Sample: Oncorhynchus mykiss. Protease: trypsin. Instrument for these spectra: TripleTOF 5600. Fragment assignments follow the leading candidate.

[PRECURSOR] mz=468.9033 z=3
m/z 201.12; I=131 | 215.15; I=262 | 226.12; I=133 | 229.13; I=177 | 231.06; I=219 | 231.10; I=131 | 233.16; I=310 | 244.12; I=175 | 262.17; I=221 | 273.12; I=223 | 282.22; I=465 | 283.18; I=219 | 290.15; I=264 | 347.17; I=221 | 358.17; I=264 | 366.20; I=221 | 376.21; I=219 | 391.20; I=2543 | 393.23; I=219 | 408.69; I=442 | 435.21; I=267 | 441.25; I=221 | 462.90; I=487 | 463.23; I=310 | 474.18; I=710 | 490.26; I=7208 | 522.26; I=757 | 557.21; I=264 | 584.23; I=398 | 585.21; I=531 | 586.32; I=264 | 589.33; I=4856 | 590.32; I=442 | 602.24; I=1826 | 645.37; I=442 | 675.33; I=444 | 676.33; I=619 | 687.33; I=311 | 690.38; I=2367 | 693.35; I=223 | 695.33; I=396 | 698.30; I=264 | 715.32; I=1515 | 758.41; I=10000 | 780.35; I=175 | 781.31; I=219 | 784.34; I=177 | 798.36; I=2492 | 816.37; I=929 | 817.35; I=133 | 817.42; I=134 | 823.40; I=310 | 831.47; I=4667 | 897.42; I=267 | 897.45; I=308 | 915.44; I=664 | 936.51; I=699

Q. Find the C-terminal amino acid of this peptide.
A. Arginine, written R.

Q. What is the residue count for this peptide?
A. Peptide length = 12 residues.

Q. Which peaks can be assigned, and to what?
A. 290.15 = y2+; 391.20 = y3+; 490.26 = y4+; 589.33 = y5+; 690.38 = y6+; 231.06 = b2+; 474.18 = b4+; 602.24 = b5+; 715.32 = b6+; 358.17 = b6++; 816.37 = b7+; 408.69 = b7++; 915.44 = b8+; 273.12 = y2-NH3+; 393.23 = y7-H2O++; 584.23 = b5-H2O+; 585.21 = b5-NH3+; 698.30 = b6-NH3+; 798.36 = b7-H2O+; 897.42 = b8-H2O+; 687.33 = a6+; 462.90 = p-H2O+++; 463.23 = p-NH3+++; 201.12 = internal-TV

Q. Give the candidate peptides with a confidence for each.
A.
#1 DDKDQLTVVTDR 99%